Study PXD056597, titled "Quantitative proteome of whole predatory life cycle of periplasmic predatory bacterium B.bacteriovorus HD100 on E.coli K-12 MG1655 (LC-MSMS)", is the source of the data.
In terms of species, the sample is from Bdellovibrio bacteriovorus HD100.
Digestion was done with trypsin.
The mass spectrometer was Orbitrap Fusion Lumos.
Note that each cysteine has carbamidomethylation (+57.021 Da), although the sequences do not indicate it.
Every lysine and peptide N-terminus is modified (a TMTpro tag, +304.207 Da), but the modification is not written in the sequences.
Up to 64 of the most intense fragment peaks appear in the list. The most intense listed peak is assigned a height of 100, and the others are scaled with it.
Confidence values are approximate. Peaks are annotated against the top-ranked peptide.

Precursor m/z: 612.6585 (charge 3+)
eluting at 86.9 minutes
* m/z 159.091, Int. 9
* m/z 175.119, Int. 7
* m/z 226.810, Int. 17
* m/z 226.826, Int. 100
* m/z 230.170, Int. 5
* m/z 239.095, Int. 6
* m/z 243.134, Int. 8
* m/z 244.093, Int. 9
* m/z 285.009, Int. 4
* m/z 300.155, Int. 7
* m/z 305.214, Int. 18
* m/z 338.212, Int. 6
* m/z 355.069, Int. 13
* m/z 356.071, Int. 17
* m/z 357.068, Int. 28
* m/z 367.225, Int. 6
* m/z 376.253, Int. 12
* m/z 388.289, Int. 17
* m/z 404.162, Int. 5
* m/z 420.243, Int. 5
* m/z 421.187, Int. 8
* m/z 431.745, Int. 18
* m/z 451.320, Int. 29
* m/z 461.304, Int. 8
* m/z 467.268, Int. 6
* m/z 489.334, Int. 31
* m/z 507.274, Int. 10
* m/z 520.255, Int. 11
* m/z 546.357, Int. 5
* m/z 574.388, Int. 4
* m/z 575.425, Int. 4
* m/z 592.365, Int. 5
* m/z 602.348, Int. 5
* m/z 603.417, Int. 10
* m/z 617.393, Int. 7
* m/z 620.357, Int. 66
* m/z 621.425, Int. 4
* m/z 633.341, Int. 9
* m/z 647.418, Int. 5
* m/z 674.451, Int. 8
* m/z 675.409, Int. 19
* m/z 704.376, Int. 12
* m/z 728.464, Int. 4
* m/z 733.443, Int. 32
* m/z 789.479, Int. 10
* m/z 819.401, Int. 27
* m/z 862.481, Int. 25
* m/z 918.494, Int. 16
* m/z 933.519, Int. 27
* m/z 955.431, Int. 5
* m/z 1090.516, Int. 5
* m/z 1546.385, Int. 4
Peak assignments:
* 175.119 = y1 +R
* 421.187 = y3 +MD
* 520.255 = y4 +V
* 633.341 = y5 +L
* 704.376 = y6 +A
* 819.401 = y7 +D
* 1090.516 = y10 +GDV
* 376.253 = b1 +A
* 489.334 = b2 +L
* 675.409 = b3 +W
* 918.494 = b6 +AGD
* 404.162 = y3-NH3
* 647.418 = a3
* 244.093 = internal AGD
* 300.155 = internal DAL
* 159.091 = Imm-W
* 305.214 = tag ion
Best match: ALWAGDVDALVMDR (0.99)
Chemical formula: C75[13C]7H131N19[15N]2O24S
Precursor mass error: -1.9 ppm
Share of listed intensity explained: 28%
Backbone bonds with an ion: 11 of 13
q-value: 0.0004
Measured neutral mass: 1834.954 Da